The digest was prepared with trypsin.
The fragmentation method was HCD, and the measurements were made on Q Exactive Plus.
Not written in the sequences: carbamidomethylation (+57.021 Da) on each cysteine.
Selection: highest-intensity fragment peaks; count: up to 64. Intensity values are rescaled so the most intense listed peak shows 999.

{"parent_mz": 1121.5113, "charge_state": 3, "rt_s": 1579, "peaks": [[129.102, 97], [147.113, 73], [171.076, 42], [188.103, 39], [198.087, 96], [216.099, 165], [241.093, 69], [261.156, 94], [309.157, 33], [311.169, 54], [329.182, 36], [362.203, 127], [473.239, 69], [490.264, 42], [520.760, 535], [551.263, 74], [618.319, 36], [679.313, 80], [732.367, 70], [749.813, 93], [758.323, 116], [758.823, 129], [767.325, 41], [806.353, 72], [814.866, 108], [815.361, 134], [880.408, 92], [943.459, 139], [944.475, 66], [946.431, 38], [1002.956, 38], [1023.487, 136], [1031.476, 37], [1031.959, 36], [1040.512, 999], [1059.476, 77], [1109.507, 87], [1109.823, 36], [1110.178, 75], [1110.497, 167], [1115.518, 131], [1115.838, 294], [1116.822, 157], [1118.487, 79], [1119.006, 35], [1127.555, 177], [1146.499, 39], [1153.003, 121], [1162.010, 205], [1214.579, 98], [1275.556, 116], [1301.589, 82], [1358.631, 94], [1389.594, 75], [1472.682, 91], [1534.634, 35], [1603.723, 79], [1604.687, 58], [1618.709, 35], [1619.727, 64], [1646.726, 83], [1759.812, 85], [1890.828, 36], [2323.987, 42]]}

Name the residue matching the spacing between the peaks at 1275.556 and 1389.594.
Observed difference: 114.038. Matching residue: asparagine (N). Residue mass: 114.043.

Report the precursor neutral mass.
Applying (m/z − 1.00728) × 3 yields 3361.512 Da.

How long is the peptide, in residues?
31 amino acid residues.

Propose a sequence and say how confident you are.
NTINSERDESENGSLLMNGSSSPPNNQQTNK [99%]

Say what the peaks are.
y1-H2O 129.102, y1 147.113, a2 188.103, b2-H2O 198.087, b2 216.099, y2 261.156, PPN internal 309.157, b3-H2O 311.169, b3 329.182, y3 362.203, y4-NH3 473.239, y4 490.264, y9++ 520.760, y5 618.319, PPNNQQ internal 679.313, y6 732.367, b14-H2O++ 758.323, b14-NH3++ 758.823, b14++ 767.325, b15-H2O++ 814.866, b15-NH3++ 815.361, b16++ 880.408, y8 943.459, b18++ 1002.956, y9-NH3 1023.487, b19++ 1031.476, y9 1040.512, b9 1059.476, prec-H2O+++ 1115.518, prec-NH3+++ 1115.838, b21++ 1118.487, y10 1127.555, b10 1146.499, b22-H2O++ 1153.003, b22++ 1162.010, y11 1214.579, b11 1275.556, y13 1358.631, b12 1389.594, y14 1472.682, y15 1603.723, b15 1646.726, b16 1759.812, b17 1890.828

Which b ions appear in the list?
b2, b3, b9, b10, b11, b12, b14, b15, b16, b17, b18, b19, b21 and b22.

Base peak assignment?
The peak at m/z 1040.512 is assigned to y9, which represents the last 9 residues (PPNNQQTNK), charge 1+.

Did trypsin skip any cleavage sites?
The missed-cleavage count is 1, with no cut after R7.